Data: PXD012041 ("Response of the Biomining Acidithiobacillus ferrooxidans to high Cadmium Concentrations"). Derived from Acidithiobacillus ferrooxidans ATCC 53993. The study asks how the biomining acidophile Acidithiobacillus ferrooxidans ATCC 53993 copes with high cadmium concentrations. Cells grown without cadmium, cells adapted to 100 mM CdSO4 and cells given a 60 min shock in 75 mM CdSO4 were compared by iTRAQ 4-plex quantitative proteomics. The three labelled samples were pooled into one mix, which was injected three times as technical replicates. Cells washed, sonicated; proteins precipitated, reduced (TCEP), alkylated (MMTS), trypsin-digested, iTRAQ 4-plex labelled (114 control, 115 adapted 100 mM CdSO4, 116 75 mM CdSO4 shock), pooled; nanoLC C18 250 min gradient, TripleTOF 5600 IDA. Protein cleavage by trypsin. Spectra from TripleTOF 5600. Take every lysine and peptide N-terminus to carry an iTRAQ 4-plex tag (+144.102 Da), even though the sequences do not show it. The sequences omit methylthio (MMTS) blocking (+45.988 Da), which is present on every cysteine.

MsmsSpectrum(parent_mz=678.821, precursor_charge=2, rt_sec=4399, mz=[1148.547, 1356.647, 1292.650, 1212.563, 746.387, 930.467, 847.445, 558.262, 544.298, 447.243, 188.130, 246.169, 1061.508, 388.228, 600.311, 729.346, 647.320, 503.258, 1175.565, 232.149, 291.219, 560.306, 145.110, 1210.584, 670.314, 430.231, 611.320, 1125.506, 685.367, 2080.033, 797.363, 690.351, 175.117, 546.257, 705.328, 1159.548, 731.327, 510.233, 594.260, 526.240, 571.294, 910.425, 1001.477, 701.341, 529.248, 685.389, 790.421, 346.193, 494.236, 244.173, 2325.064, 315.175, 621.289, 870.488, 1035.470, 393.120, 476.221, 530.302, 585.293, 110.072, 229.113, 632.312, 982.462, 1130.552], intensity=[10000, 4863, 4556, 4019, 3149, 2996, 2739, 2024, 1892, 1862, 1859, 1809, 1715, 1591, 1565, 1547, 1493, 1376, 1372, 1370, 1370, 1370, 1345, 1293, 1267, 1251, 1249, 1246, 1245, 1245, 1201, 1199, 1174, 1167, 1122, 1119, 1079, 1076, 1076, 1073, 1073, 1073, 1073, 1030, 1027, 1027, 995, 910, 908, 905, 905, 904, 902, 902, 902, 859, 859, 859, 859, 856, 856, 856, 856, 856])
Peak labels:
y1 175.117
y5 560.306
y6 746.387
y7 847.445
y9 1125.506
b6 910.425
y8-CH4SO 930.467
y9-CH4SO 1061.508
precursor-NH3++ 670.314
precursor 1356.647
Proposed peptide: SMM[Oxidation]TWIGQSR [tentative]; or SM[Oxidation]MTWIGQSR [tentative]
Localization is not certain.